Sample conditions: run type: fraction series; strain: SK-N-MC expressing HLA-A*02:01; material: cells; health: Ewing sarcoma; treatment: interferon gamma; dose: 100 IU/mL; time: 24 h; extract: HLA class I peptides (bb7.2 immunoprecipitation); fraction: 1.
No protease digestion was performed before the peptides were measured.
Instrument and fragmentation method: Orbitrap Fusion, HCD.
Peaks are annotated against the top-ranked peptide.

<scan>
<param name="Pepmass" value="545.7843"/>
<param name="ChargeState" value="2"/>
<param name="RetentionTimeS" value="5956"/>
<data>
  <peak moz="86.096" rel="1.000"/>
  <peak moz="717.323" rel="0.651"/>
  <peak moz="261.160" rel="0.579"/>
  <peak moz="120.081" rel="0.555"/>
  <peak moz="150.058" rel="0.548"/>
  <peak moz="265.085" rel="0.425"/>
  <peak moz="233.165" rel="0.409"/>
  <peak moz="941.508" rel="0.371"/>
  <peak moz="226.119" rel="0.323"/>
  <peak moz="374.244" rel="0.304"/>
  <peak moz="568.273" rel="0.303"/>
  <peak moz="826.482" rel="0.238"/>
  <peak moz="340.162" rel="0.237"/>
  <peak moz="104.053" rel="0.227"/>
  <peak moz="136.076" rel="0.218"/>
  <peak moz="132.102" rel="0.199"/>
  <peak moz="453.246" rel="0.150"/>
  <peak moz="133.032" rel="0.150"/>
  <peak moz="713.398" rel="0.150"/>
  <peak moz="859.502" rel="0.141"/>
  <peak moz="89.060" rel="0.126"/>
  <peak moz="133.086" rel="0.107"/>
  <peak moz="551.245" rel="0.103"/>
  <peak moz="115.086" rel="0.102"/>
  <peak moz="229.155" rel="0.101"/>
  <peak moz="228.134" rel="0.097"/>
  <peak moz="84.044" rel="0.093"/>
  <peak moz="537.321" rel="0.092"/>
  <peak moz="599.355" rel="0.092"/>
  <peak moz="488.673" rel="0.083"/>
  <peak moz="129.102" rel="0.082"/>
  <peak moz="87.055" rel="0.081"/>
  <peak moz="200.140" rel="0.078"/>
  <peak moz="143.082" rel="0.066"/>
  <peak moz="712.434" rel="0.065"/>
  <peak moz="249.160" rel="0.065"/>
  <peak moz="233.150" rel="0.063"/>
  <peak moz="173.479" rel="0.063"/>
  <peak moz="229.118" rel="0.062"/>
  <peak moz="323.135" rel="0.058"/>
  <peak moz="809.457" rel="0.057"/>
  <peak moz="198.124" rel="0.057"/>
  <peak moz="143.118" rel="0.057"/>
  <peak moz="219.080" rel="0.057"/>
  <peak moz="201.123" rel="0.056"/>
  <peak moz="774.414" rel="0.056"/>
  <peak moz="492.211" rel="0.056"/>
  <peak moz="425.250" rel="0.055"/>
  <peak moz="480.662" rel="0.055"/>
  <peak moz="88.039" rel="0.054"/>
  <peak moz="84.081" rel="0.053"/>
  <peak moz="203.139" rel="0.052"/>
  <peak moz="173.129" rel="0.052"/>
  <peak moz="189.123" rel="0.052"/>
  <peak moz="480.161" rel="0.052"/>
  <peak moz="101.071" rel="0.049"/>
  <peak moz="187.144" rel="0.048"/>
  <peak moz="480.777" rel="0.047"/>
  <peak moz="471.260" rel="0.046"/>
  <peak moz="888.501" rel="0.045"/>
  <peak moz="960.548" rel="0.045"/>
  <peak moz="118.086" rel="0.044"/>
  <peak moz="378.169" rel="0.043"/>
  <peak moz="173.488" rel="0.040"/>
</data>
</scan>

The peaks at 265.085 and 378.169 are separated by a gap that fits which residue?
Gap: 113.084 | Match: leucine or isoleucine (L/I) | Residue mass: 113.084

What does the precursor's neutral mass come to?
1089.554 Da, calculated as (m/z − 1.00728) × 2.

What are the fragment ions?
150.058 = y1+ +M | 265.085 = y2+ +D | 378.169 = y3+ +L | 492.211 = y4+ +N | 717.323 = y6+ +PQ | 261.160 = b2+ +FL | 374.244 = b3+ +L | 599.355 = b5+ +PQ | 713.398 = b6+ +N | 826.482 = b7+ +L | 941.508 = b8+ +D | 809.457 = b7-NH3+ | 233.165 = a2+ | 198.124 = PQ-CO internal | 200.140 = NL-CO internal | 201.123 = LD-CO internal | 226.119 = PQ internal | 228.134 = NL internal | 229.118 = LD internal | 340.162 = PQN internal | 453.246 = LPQN internal | 568.273 = PQNLD internal | 84.044 = immonium Q-NH3 | 86.096 = immonium L/I | 87.055 = immonium N | 88.039 = immonium D | 101.071 = immonium Q | 104.053 = immonium M | 120.081 = immonium F

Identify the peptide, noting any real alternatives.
{"FLLPQNLDM": "near certain"}

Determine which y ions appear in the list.
y1, y2, y3, y4 and y6.

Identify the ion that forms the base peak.
m/z: 86.096 | Ion: immonium L/I | Description: the immonium ion of leucine or isoleucine

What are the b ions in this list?
b2, b3, b5, b6, b7 and b8.